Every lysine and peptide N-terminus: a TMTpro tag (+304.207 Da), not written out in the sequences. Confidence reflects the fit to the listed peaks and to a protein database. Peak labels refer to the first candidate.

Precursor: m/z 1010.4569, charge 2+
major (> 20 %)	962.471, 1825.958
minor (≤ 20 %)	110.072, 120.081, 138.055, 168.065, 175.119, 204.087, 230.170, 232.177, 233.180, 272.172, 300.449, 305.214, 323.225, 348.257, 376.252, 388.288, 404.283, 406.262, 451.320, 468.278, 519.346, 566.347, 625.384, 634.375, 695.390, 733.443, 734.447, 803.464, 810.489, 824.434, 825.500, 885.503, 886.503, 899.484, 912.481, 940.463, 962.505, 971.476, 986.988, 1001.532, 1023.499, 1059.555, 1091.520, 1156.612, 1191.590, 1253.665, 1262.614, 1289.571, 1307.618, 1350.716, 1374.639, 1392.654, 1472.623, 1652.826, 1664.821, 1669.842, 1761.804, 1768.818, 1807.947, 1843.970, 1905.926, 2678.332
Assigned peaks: 634.375 is b3, 451.320 is y1, 824.434 is y4, 305.214 is intact tag, 406.262 is b1, 566.347 is y2, 695.390 is y3, 733.443 is b4, 519.346 is b2
Putative IDs:
- TLDVS[Phospho]T[Phospho]DEEDK - probable
Mods: phosphorylation on S5 and phosphorylation on T6 | Error: +0.4 ppm | Measured neutral mass: 2018.899 Da

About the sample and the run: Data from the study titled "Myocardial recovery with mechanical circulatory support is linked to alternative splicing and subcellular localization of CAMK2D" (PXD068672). The biological material was derived from Homo sapiens. The study looks for molecular signatures of myocardial recovery after left ventricular assist device (LVAD) support in heart failure. Paired pre- and post-LVAD left ventricular samples from responders and non-responders, plus non-failing control hearts, were profiled by TMTpro quantitative proteomics and phosphoproteomics. Recorded for this sample: material: left ventricular myocardium. The enzyme used for digestion was trypsin. Instrument for these spectra: Q Exactive HF-X. These are deconvoluted peaks, so an ion of higher charge, the precursor included, can appear at its 1+ m/z.